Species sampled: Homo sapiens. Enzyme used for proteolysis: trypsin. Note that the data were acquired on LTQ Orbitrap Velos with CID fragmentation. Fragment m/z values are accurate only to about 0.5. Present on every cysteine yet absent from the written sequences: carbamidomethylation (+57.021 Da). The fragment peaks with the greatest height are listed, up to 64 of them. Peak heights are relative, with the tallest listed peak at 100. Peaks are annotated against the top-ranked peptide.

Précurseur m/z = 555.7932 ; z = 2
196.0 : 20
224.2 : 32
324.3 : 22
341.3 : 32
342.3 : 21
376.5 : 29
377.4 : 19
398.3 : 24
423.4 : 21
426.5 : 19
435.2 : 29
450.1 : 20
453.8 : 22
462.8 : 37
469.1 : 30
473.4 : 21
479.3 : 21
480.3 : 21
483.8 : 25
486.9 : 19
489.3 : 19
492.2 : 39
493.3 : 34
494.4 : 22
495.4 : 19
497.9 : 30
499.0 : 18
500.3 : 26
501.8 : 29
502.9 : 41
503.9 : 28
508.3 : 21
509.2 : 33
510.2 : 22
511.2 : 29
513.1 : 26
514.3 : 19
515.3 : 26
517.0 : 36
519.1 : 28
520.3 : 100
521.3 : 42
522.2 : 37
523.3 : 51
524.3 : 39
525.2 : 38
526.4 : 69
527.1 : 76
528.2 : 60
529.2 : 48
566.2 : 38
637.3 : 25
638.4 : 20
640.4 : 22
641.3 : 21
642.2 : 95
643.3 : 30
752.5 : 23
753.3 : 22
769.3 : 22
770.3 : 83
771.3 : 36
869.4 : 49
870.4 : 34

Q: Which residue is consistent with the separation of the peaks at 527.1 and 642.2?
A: gap=115.1; residue=aspartate (D); residue mass=115.0

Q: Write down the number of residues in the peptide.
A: The peptide has 9 residues.

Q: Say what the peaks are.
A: 642.2 y5, 770.3 y6, 527.1 y4, 869.4 y7, 492.2 y8^2, 566.2 b5-18, 771.3 y6 M+1, 870.4 y7 M+1, 224.2 b2-18, 643.3 y5 M+1, 469.1 b4, 435.2 y7^2, 398.3 y3

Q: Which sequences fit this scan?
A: QLVQDENVR(+10) - 0.99

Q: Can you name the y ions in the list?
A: y3, y4, y5, y6, y7 and y8.